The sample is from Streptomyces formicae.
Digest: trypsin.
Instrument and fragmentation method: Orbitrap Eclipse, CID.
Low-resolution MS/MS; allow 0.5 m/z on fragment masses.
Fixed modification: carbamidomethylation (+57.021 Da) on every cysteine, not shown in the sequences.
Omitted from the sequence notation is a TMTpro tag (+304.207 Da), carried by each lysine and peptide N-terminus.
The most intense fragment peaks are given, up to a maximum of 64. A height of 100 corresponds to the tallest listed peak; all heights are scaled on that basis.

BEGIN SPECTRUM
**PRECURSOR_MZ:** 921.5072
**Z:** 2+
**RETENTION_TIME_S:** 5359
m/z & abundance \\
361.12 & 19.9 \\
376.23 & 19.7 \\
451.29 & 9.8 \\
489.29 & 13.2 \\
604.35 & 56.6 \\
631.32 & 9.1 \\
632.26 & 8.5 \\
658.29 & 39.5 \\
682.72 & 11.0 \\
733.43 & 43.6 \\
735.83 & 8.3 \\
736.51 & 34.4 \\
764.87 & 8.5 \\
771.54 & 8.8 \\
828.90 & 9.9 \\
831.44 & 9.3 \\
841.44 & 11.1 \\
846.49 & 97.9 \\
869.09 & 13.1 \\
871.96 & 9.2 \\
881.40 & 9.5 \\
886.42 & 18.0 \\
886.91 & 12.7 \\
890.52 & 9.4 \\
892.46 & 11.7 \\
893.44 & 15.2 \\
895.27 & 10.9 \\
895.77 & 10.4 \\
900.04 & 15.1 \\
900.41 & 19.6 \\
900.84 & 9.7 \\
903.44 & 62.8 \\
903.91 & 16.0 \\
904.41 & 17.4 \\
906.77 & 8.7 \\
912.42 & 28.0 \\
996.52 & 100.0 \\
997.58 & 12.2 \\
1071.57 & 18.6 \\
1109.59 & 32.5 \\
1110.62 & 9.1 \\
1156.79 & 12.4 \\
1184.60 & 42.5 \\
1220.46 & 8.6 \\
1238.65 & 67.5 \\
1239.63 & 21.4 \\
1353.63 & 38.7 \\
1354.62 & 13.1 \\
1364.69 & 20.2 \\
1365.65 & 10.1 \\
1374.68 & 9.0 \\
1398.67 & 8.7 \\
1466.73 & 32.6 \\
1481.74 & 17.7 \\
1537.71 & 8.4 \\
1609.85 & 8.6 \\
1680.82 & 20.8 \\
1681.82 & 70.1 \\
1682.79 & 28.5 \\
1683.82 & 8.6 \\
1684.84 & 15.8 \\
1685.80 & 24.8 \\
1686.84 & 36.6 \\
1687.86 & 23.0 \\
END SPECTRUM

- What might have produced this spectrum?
  AIDELPQLPAEWR
Confidence in the match: very strong

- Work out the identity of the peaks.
  y2+ 361.12; y5+ 658.29; y6+ 771.54; y8+ 996.52; y9+ 1109.59; y10+ 1238.65; y11+ 1353.63; y12+ 1466.73; b1+ 376.23; b2+ 489.29; b3+ 604.35; b4+ 733.43; b5+ 846.49; b7+ 1071.57; b8+ 1184.60; b11+ 1481.74; y7-H2O+ 881.40; parent-H2O++ 912.42; y8+ isotope 997.58; y9+ isotope 1110.62; y10+ isotope 1239.63; y11+ isotope 1354.62